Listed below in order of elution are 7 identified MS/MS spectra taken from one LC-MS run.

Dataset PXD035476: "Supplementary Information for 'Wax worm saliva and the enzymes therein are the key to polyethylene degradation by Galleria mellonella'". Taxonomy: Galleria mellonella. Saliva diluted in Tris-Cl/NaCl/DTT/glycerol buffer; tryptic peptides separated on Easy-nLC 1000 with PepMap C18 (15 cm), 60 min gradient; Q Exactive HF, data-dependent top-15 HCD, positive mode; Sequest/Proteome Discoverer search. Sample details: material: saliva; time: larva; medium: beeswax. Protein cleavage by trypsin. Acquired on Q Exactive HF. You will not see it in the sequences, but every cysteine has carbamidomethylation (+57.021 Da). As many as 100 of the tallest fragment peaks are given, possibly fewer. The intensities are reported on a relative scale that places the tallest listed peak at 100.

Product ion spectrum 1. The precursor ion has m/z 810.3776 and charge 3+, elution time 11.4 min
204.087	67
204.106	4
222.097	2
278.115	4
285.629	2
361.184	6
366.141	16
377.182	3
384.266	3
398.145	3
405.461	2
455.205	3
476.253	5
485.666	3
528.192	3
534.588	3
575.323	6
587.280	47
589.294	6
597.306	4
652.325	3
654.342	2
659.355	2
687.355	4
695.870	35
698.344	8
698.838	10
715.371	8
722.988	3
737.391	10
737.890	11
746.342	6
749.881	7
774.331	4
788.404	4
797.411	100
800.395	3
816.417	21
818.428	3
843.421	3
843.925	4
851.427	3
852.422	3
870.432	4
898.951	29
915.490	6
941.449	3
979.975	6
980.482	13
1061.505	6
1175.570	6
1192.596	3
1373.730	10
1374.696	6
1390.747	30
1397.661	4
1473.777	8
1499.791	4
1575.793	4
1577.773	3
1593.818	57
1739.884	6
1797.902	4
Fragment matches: 204.087 [HexNAc oxonium]; 278.115 [internal YN]; 285.629 [y5-NH3++]; 361.184 [y3]; 366.141 [HexHexNAc oxonium]; 377.182 [internal VYN]; 476.253 [b4]; 528.192 [Hex2HexNAc oxonium]; 575.323 [b5]; 587.280 [y5]; 695.870 [Y0++]; 698.344 [y6-NH3]; 715.371 [y6]; 797.411 [Y1++]; 816.417 [y7]; 870.432 [Y1+Fuc++]; 898.951 [Y2++]; 915.490 [y8]; 979.975 [Y3++]; 980.482 [Y3++ iso1]; 1175.570 [y10-NH3]; 1192.596 [y10]; 1390.747 [Y0]; 1593.818 [Y1]; 1739.884 [Y1+Fuc]
First choice: VVYN[+1038.3751]VTKPEGER 90%
Mods: an N-glycan of composition HexNAc2Hex3Fuc1 on N4
Mass error: +4.4 ppm
Backbone bonds with an ion: 6 of 11

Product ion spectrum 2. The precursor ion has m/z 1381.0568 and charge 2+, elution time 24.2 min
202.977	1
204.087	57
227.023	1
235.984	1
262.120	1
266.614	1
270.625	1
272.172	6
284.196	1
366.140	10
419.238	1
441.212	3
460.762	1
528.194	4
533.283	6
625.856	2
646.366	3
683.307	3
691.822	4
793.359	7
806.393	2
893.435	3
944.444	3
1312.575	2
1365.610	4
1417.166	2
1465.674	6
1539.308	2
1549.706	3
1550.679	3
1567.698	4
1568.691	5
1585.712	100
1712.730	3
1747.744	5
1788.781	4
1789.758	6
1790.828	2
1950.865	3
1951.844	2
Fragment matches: 204.087 [HexNAc oxonium]; 262.120 [b2]; 272.172 [y2]; 366.140 [HexHexNAc oxonium]; 419.238 [y3]; 528.194 [Hex2HexNAc oxonium]; 533.283 [y5]; 646.366 [y6]; 691.822 [Y0++]; 793.359 [Y1++]; 806.393 [y7]; 893.435 [y8]; 1585.712 [Y1]; 1788.781 [Y2]; 1950.865 [Y3]
First choice: FNNNSCLGGFPR plus an N-glycan of composition HexNAc2Hex6 (+1378.476 Da), site not determined 90%

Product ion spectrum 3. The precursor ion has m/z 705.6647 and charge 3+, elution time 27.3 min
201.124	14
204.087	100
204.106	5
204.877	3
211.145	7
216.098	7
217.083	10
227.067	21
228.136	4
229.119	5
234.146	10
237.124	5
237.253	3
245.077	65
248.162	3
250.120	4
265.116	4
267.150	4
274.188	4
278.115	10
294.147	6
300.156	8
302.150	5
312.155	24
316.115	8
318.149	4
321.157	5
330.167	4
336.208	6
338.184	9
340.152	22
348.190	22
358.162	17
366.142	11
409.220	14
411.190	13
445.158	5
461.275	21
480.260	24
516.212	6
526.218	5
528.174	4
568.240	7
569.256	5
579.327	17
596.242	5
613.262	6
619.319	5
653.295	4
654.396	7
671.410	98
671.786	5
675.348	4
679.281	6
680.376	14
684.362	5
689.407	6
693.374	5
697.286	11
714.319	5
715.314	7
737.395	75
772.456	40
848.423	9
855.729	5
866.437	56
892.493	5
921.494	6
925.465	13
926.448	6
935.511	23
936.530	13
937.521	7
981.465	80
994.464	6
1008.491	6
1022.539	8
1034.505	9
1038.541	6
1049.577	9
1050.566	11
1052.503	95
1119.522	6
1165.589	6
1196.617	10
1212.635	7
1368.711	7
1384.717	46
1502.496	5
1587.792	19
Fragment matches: 204.087 [HexNAc oxonium]; 234.146 [y2]; 318.149 [b3-H2O]; 336.208 [y6++]; 348.190 [y3]; 366.142 [HexHexNAc oxonium]; 461.275 [y4]; 596.242 [b5-NH3]; 613.262 [b5]; 671.410 [y6]; 697.286 [b6-NH3]; 714.319 [b6]; 772.456 [y7]; 935.511 [y8]; 1049.577 [y9]; 1212.635 [y10]; 1384.717 [Y0]; 1587.792 [Y1]
First choice: ATYN[+730.2644]YTPIINSK 90%
Mods: an N-glycan of composition HexNAc2Hex2 on N4
Mass error: +2.1 ppm
Backbone bonds with an ion: 8 of 11
Source protein: Juvenile hormone-binding protein-like (LOC113509632, A0A6J1W7P3)
Protein's organism: Galleria mellonella

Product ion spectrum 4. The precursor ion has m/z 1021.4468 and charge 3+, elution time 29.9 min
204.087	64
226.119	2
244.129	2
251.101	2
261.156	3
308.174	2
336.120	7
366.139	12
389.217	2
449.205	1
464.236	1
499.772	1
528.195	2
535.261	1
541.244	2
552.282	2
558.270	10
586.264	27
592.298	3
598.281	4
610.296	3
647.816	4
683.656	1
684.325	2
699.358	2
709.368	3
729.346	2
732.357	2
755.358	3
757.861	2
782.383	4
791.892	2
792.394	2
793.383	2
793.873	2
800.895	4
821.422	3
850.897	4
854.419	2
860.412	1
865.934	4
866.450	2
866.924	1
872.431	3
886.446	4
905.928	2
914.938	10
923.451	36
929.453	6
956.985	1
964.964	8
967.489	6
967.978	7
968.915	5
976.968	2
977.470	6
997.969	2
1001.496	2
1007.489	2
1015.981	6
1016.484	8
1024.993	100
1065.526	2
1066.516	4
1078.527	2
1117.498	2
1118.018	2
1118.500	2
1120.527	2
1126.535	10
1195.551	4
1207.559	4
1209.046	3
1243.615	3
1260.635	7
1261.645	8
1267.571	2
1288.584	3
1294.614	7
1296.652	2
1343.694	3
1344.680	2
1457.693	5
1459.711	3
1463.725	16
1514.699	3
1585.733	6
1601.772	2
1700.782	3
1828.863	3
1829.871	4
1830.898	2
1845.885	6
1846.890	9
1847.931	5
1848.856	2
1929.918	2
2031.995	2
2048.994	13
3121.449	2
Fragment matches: 204.087 [HexNAc oxonium]; 244.129 [y2-NH3]; 251.101 [a2]; 261.156 [y2]; 308.174 [internal GLH]; 336.120 [b3]; 366.139 [HexHexNAc oxonium]; 389.217 [y4]; 449.205 [b4]; 528.195 [Hex2HexNAc oxonium]; 535.261 [y5-NH3]; 552.282 [y5]; 558.270 [a5]; 586.264 [b5]; 598.281 [b10++]; 610.296 [internal PVFHE]; 647.816 [b11++]; 683.656 [Y1+++]; 699.358 [y12++]; 709.368 [internal PVFHEV]; 729.346 [b12++]; 757.861 [b13++]; 782.383 [b7]; 793.383 [b14++]; 865.934 [y15++]; 923.451 [Y0++]; 929.453 [b8]; 1024.993 [Y1++]; 1066.516 [b9]; 1126.535 [Y2++]; 1195.551 [b10]; 1207.559 [Y3++]; 1243.615 [y11-NH3]; 1260.635 [y11]; 1261.645 [y11 iso1]; 1288.584 [Y4++]; 1294.614 [b11]; 1457.693 [b12]; 1514.699 [b13]; 1585.733 [b14]; 1845.885 [Y0]; 1846.890 [Y0 iso1]; 2048.994 [Y1]
First choice: DYGLHPVFHEVYGAN[+1216.4229]K 90%
Mods: an N-glycan of composition HexNAc2Hex5 on N15
Mass error: +3.6 ppm
Backbone bonds with an ion: 12 of 15
Source protein: Transferrin (LOC113509694, Q6UQ29)
Protein's organism: Galleria mellonella

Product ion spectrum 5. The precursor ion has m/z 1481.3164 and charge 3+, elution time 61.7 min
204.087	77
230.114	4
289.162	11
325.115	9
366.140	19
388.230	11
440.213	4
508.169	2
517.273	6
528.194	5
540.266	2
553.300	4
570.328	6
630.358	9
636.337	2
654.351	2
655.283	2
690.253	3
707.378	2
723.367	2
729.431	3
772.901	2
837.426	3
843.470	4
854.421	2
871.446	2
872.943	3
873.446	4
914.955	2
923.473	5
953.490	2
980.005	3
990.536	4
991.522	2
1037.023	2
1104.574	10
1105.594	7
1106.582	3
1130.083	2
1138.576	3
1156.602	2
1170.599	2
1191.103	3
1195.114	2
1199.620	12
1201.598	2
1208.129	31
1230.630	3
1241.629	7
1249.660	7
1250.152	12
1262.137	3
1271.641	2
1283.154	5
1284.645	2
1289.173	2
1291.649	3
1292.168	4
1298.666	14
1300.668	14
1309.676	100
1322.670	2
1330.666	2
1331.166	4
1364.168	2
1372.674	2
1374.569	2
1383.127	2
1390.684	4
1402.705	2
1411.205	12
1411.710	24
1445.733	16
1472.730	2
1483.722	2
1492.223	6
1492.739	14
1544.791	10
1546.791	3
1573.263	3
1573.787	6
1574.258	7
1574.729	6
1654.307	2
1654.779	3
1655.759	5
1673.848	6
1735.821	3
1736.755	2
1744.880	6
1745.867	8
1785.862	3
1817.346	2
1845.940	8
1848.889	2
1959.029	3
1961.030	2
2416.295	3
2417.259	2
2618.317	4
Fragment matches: 204.087 [HexNAc oxonium]; 230.114 [b3]; 289.162 [y3]; 366.140 [HexHexNAc oxonium]; 388.230 [y4]; 440.213 [b5-NH3]; 517.273 [y5]; 528.194 [Hex2HexNAc oxonium]; 553.300 [b6-NH3]; 570.328 [b6]; 630.358 [y6]; 654.351 [b7-NH3]; 723.367 [y13++]; 729.431 [y7]; 772.901 [y14++]; 837.426 [y15++]; 843.470 [y8]; 854.421 [b9-NH3]; 871.446 [b9]; 872.943 [y16++]; 873.446 [Y1+++]; 914.955 [y17-NH3++]; 923.473 [y17++]; 953.490 [b10-NH3]; 980.005 [y18++]; 990.536 [y9]; 1037.023 [y19++]; 1104.574 [y10]; 1156.602 [b12-H2O]; 1208.129 [Y0++]; 1241.629 [y11]; 1298.666 [y12]; 1309.676 [Y1++]; 1411.205 [Y2++]; 1411.710 [Y2++ iso1]; 1445.733 [y13]; 1492.223 [Y3++]; 1544.791 [y14]; 1573.263 [Y4++]; 1654.307 [Y5++]; 1673.848 [y15]; 1744.880 [y16]; 1785.862 [b17]; 1845.940 [y17]; 1959.029 [y18]; 2618.317 [Y1]
First choice: SAALN[+2026.6870]LTAEVFGHNFNVLEVGGR 90%
Mods: an N-glycan of composition HexNAc2Hex10 on N5
Mass error: +1.4 ppm
Backbone bonds with an ion: 18 of 22
Source protein: Apolipophorin isoform X1 (LOC113521068, A0A6J1X726)
Protein's organism: Galleria mellonella

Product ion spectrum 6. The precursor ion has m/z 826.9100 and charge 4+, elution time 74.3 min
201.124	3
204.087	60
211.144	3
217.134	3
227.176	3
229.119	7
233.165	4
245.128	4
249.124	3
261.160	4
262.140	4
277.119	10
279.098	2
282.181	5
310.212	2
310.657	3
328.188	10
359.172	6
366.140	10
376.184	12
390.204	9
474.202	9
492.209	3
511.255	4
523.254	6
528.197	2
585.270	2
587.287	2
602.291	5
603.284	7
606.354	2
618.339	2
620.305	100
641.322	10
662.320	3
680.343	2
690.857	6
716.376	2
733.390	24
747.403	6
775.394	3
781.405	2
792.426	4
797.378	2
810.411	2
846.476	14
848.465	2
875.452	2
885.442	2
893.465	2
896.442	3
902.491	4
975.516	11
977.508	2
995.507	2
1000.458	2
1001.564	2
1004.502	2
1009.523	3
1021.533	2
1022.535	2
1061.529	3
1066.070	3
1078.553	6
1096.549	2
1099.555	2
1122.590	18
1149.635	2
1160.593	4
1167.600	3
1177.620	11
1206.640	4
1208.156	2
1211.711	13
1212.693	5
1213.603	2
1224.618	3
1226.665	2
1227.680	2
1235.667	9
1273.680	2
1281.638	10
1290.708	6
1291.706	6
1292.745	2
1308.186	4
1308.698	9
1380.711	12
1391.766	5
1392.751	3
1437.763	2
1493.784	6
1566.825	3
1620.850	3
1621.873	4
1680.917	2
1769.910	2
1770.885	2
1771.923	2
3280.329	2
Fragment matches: 204.087 [HexNAc oxonium]; 211.144 [internal PI]; 217.134 [internal PF-CO]; 227.176 [internal LL]; 233.165 [internal IF-CO]; 245.128 [internal PF]; 249.124 [internal FE-CO]; 261.160 [internal IF]; 262.140 [y2]; 277.119 [internal FE]; 282.181 [b3]; 310.657 [y5++]; 359.172 [internal PFN]; 366.140 [HexHexNAc oxonium]; 376.184 [y3]; 390.204 [internal IFE]; 474.202 [internal PFND]; 511.255 [internal PEGNI]; 523.254 [y4]; 528.197 [Hex2HexNAc oxonium]; 602.291 [y5-H2O]; 603.284 [y5-NH3]; 618.339 [y10++]; 620.305 [y5]; 662.320 [b7-NH3]; 733.390 [y6]; 775.394 [b8-NH3]; 792.426 [b8]; 846.476 [y7]; 875.452 [b9-H2O]; 893.465 [b9]; 975.516 [y8]; 1004.502 [b10-NH3]; 1021.533 [b10]; 1022.535 [b10 iso1]; 1061.529 [b11-NH3]; 1066.070 [y19++]; 1078.553 [b11]; 1122.590 [y9]; 1149.635 [a12]; 1160.593 [b12-NH3]; 1177.620 [b12]; 1206.640 [Y0++]; 1235.667 [y10]; 1273.680 [b13-NH3]; 1290.708 [b13]; 1291.706 [b13 iso1]; 1308.186 [Y1++]; 1308.698 [Y1++ iso1]; 1391.766 [y12]; 1437.763 [b14]; 1566.825 [b15]; 1620.850 [y14]
First choice: APIPEGN[+892.3172]ITQGVIFELLPFNDK 90%
Mods: an N-glycan of composition HexNAc2Hex3 on N7
Mass error: +6.1 ppm
Backbone bonds with an ion: 14 of 21

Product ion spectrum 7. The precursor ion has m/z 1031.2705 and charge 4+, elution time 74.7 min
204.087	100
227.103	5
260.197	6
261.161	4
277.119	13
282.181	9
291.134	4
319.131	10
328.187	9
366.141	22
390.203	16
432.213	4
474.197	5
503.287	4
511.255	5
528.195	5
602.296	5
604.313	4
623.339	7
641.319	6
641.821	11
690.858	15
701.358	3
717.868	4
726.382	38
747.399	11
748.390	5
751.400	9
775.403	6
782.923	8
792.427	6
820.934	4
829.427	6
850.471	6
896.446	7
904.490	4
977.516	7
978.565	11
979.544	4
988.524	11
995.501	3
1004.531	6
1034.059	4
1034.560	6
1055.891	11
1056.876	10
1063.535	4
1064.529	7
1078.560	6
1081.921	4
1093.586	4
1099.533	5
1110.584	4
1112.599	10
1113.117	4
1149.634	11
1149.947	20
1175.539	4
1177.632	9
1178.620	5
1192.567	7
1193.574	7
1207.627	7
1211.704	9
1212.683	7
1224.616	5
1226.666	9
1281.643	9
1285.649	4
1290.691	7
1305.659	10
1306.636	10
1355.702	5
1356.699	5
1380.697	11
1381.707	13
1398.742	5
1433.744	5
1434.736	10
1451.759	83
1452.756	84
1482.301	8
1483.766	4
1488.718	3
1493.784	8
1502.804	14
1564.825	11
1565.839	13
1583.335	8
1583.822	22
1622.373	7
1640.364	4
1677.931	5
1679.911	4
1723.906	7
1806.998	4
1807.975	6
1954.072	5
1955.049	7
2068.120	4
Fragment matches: 204.087 [HexNAc oxonium]; 227.103 [internal PE]; 260.197 [y2]; 261.161 [internal IF]; 277.119 [internal FE]; 282.181 [b3]; 366.141 [HexHexNAc oxonium]; 390.203 [internal IFE]; 474.197 [internal PFND]; 503.287 [internal IFEL]; 511.255 [internal PEGNI]; 528.195 [Hex2HexNAc oxonium]; 602.296 [internal PFNDK]; 604.313 [y10++]; 623.339 [y5]; 701.358 [internal PFNDKV]; 717.868 [y12-NH3++]; 726.382 [y12++]; 751.400 [y6]; 775.403 [b8-NH3]; 782.923 [y13++]; 792.427 [b8]; 850.471 [y7]; 977.516 [y16++]; 978.565 [y8]; 1034.059 [y17++]; 1034.560 [y17++ iso1]; 1078.560 [b11]; 1081.921 [Y0+++]; 1093.586 [y9]; 1149.634 [a12]; 1177.632 [b12]; 1207.627 [y10]; 1226.666 [y21++]; 1290.691 [b13]; 1433.744 [y12-H2O]; 1434.736 [y12-NH3]; 1451.759 [y12]; 1452.756 [y12 iso1]; 1483.766 [b27-H2O++]; 1564.825 [y13]; 1565.839 [y13 iso1]; 1622.373 [Y0++]; 1677.931 [y14]; 1679.911 [b16]; 1723.906 [Y1++]; 1806.998 [y15]
First choice: APIPEGNITQGVIFELLPFNDKVQSFELK, glycosylated (about 876 Da of glycan, composition uncertain), taking the precursor as the M+2 isotope peak 90%